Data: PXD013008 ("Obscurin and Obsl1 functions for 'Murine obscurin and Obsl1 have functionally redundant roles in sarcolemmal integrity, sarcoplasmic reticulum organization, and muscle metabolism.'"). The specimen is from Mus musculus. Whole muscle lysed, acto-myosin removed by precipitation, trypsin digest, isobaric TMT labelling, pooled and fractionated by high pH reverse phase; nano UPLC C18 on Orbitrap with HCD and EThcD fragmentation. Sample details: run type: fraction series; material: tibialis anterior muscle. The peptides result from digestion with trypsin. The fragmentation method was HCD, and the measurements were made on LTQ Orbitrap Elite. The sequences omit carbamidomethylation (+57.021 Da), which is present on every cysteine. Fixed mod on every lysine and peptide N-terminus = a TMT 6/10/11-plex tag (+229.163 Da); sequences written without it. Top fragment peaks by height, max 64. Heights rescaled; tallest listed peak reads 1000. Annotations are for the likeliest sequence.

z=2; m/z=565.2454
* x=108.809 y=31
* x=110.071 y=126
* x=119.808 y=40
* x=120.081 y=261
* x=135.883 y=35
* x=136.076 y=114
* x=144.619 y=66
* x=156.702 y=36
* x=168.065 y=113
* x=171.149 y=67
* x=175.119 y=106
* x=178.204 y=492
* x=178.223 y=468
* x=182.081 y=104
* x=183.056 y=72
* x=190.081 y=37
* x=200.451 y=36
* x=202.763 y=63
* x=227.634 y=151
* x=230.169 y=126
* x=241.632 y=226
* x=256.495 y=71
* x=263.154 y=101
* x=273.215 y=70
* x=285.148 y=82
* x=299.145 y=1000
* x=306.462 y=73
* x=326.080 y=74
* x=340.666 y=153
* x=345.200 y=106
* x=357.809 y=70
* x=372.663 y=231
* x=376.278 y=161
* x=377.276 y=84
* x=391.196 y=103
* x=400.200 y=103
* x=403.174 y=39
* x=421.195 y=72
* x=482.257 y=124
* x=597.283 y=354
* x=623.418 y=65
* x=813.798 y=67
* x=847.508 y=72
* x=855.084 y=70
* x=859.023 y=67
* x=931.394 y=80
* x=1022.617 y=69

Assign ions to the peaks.
H immonium: 110.071
F immonium: 120.081
Y immonium: 136.076
y1: 182.081
intact tag: 230.169
b1: 345.200
b4 2+: 372.663
b2: 482.257
b3: 597.283

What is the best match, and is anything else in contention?
DHDM(+15.99)FGY
ID confidence: 98%
Runners-up: nothing close

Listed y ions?
y1.

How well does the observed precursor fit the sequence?
Calc. m/z 565.2447, error +1.2 ppm.